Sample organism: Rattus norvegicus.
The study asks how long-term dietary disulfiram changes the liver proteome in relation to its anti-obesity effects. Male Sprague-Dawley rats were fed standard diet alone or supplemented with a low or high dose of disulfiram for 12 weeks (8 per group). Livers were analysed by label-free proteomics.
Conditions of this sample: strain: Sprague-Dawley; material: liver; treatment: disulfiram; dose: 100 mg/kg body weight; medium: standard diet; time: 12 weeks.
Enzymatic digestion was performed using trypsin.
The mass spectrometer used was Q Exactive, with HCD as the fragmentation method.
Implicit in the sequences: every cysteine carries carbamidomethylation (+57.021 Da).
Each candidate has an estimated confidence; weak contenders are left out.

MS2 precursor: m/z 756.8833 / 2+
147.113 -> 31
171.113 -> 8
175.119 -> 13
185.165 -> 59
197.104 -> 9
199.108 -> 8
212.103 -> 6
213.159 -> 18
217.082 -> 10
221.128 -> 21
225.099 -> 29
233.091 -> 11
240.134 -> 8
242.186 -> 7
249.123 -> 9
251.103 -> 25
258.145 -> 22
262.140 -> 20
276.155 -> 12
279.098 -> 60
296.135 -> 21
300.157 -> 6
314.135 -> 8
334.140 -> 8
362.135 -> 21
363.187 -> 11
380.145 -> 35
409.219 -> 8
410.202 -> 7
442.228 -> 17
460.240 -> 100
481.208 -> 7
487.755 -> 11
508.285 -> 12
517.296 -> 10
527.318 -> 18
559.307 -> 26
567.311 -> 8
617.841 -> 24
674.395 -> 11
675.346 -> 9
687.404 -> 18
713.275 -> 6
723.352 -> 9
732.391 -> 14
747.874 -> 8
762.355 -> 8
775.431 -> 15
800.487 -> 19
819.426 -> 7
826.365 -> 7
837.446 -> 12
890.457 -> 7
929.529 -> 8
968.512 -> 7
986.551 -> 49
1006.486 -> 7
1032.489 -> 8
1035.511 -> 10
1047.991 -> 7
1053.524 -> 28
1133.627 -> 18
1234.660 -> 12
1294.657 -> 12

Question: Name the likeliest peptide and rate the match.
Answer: YDTFGELKVPTDK
Estimated probability: 99%

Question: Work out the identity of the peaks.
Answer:
  147.11 y1
  171.11 PT-28 internal
  199.11 PT internal
  217.08 DT internal
  221.13 TF-28 internal
  242.19 LK internal
  249.12 TF internal
  251.10 a2
  262.14 y2
  279.10 b2
  300.16 GEL internal
  314.14 PTD internal
  334.14 FGE internal
  362.14 b3-18
  363.19 y3
  380.15 b3
  442.23 y4-18
  460.24 y4
  559.31 y5
  567.31 y10^2
  617.84 y11^2
  675.35 y12^2
  687.40 y6
  713.28 b6
  747.87 prec-18^2
  800.49 y7
  826.37 b7
  929.53 y8
  986.55 y9
  1035.51 b9-18
  1053.52 b9
  1133.63 y10
  1234.66 y11

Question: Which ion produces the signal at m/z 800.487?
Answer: The m/z 800.487 peak is y7, meaning the last 7 residues (LKVPTDK), charge 1+.

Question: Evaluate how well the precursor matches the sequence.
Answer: The computed m/z is 756.8827; the error is therefore +0.8 ppm.

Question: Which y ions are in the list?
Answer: y1, y2, y3, y4, y5, y6, y7, y8, y9, y10, y11 and y12.